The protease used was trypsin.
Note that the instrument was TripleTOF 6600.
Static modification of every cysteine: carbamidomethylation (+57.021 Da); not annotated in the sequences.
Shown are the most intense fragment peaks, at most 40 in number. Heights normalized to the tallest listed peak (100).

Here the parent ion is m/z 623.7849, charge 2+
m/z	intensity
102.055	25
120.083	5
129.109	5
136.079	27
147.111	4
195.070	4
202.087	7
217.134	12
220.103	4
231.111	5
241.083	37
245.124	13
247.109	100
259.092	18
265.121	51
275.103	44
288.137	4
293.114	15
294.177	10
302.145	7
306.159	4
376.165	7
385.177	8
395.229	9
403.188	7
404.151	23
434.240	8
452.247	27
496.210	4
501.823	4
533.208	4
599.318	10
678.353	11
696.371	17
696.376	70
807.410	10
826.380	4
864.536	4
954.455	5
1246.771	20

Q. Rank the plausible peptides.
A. EYEEPFGTFK, very strong, 99%

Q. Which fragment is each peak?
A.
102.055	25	a1
120.083	5	F immonium
129.109	5	?
136.079	27	?
147.111	4	y1
195.070	4	?
202.087	7	?
217.134	12	internal PF-CO
220.103	4	?
231.111	5	?
241.083	37	internal EE-H2O
245.124	13	internal PF
247.109	100	?
259.092	18	internal EE
265.121	51	a2
275.103	44	b2-H2O
288.137	4	?
293.114	15	b2
294.177	10	y2
302.145	7	internal PFG
306.159	4	?
376.165	7	?
385.177	8	?
395.229	9	y3
403.188	7	?
404.151	23	b3-H2O
434.240	8	y4-H2O
452.247	27	y4
496.210	4	?
501.823	4	?
533.208	4	?
599.318	10	y5
678.353	11	y6-H2O
696.371	17	y6
696.376	70	?
807.410	10	y7-H2O
826.380	4	?
864.536	4	?
954.455	5	y8
1246.771	20	?